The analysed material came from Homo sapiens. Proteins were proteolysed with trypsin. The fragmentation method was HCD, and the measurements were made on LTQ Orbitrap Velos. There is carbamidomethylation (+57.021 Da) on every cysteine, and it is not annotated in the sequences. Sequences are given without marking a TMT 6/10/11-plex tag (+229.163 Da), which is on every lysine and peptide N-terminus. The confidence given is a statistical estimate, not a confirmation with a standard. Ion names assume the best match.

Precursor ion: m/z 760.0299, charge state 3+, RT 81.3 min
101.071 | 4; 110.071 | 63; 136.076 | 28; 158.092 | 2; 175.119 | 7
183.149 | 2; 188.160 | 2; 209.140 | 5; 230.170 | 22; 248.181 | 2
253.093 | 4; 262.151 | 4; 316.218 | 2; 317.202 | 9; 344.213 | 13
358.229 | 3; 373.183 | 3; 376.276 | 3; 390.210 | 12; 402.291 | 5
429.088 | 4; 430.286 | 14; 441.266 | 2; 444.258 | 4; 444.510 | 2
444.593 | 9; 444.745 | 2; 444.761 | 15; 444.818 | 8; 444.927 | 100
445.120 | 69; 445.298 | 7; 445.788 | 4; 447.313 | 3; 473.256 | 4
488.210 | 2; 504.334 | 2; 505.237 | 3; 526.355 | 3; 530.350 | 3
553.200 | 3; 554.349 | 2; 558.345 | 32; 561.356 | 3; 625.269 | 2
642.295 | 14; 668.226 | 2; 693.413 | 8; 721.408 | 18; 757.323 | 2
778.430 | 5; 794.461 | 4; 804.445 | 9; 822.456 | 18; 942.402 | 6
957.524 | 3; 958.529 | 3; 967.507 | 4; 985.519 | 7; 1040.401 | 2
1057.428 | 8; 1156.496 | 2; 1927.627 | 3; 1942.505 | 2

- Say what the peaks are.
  {"110.071": "imm(H)", "558.345": "b3", "136.076": "imm(Y)", "230.170": "tag ion", "721.408": "b4", "822.456": "b5", "642.295": "y5", "430.286": "b2", "390.210": "y3", "317.202": "b1", "804.445": "b5-H2O", "1057.428": "y9", "693.413": "a4", "985.519": "b6", "175.119": "y1", "942.402": "y8", "402.291": "a2", "253.093": "int. DH", "262.151": "y2", "794.461": "a5", "101.071": "imm(Q)", "967.507": "b6-H2O", "530.350": "a3", "373.183": "y3-NH3", "958.529": "a6 M+1", "505.237": "y4", "957.524": "a6", "1156.496": "y10", "757.323": "y6", "1040.401": "y9-NH3", "158.092": "y1-NH3", "625.269": "y5-NH3", "488.210": "y4-NH3"}

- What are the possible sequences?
  SIQYTYHVDANDHDQSR (confidence 99%)

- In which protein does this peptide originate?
  Semenogelin-1 (SEMG1, P04279), residues 64 to 80.